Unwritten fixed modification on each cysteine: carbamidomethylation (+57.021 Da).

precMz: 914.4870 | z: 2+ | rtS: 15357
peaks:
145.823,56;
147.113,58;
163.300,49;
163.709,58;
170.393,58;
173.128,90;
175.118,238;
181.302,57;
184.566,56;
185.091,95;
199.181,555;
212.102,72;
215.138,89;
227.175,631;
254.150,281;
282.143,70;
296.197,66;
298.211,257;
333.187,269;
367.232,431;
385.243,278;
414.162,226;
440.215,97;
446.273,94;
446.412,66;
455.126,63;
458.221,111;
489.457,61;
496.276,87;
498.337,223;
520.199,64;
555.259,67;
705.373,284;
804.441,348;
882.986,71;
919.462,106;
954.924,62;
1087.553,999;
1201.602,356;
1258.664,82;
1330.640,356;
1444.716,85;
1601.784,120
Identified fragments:
m/z 175.118: y(1) +R
m/z 333.187: y(3) +SA
m/z 446.273: y(4) +L
m/z 705.373: y(6) +CV
m/z 804.441: y(7) +V
m/z 919.462: y(8) +D
m/z 1087.553: y(10) +PA
m/z 1201.602: y(11) +N
m/z 1330.640: y(12) +E
m/z 1601.784: y(15) +ASI
m/z 227.175: b(2) +II
m/z 298.211: b(3) +A
m/z 385.243: b(4) +S
m/z 498.337: b(5) +I
m/z 367.232: b(4)-H2O
m/z 199.181: a(2)
m/z 212.102: int(NP)
Suggested sequence: IIASIENPADVCVLSAR (high)
Formula: C78H134N22O26S; Mass error: +1.9 ppm; Share of listed intensity explained: 72%; Cleavages seen: 12 of 16; From protein: Small ribosomal subunit protein uS2 (TRIADDRAFT_49917, B3RPX6); Protein positions: 64-80; Residues whose order the peaks leave open: P8-A9, C12-V13, S15-A16

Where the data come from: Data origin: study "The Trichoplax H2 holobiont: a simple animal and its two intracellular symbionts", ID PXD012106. The sample material stems from Trichoplax sp. H2. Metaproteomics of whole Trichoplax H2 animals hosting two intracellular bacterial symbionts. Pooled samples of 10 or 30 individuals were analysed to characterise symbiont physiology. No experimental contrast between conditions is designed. Sample details: material: whole animals. The digestion used trypsin. Peptides were fragmented with HCD and the spectra were recorded on Q Exactive.